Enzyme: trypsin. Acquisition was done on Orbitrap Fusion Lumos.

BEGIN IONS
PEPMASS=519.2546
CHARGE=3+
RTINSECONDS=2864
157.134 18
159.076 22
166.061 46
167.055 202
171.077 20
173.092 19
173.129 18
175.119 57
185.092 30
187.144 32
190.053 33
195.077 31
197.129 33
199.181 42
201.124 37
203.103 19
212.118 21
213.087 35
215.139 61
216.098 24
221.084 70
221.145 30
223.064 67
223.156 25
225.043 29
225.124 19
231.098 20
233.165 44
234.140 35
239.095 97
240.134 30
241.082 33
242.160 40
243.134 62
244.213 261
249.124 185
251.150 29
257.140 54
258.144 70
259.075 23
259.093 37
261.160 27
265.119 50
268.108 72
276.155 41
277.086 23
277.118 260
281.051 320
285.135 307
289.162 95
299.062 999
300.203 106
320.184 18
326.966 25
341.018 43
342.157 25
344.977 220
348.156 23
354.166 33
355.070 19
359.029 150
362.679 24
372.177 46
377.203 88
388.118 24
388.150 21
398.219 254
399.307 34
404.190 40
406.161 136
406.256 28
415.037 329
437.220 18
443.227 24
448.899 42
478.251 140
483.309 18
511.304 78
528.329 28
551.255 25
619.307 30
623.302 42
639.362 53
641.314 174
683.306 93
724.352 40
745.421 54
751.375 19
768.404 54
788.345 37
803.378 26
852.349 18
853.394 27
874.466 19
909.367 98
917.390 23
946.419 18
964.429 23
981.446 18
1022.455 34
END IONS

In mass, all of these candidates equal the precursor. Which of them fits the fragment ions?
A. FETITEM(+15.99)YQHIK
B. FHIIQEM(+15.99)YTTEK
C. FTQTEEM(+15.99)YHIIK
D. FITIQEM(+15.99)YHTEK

B (FHIIQEM(+15.99)YTTEK).

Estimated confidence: very strong
Marked peaks: 257.140 -> a_2, 258.144 -> y_2-H2O, 276.155 -> y_2, 285.135 -> b_2, 320.184 -> b_5²⁺, 377.203 -> y_3, 398.219 -> b_3, 478.251 -> y_4, 483.309 -> a_4, 511.304 -> b_4, 623.302 -> y_5-H2O, 639.362 -> b_5, 641.314 -> y_5, 724.352 -> y_6-CH4SO, 751.375 -> b_6-NH3, 768.404 -> b_6, 788.345 -> y_6, 853.394 -> y_7-CH4SO, 917.390 -> y_7, 981.446 -> y_8-CH4SO